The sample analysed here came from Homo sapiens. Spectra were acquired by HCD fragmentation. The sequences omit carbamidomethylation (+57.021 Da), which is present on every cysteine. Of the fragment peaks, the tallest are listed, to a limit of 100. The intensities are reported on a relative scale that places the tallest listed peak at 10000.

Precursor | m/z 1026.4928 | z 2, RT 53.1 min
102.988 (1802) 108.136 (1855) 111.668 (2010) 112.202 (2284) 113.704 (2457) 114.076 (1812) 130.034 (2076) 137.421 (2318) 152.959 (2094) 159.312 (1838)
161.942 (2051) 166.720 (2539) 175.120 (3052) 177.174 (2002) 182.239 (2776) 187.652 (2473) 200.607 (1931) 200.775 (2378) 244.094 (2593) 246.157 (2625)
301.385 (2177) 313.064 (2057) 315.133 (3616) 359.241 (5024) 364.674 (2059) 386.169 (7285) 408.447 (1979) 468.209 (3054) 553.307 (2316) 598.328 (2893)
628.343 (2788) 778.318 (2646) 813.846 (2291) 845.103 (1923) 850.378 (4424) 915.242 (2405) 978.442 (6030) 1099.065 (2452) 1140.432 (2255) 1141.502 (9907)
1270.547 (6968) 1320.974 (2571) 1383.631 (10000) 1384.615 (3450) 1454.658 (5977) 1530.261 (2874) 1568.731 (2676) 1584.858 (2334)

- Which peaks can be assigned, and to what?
  1383.631 → y_12
1141.502 → y_10
386.169 → internal NEAA
1270.547 → y_11
978.442 → y_9
1454.658 → y_13
359.241 → y_3
850.378 → y_7
315.133 → internal NEA
468.209 → b_5-NH3
175.120 → y_1
598.328 → b_6
246.157 → y_2

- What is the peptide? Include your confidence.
  VNEAALALEYGASCEDIAR
Estimated confidence: 99%

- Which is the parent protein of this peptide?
  Dihydrolipoyl dehydrogenase, mitochondrial (DLD, P09622), residues 464 to 482.

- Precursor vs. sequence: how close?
  We calculate m/z 1026.4888, so the error is +3.9 ppm.

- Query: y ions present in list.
  y1, y2, y3, y7, y9, y10, y11, y12 and y13.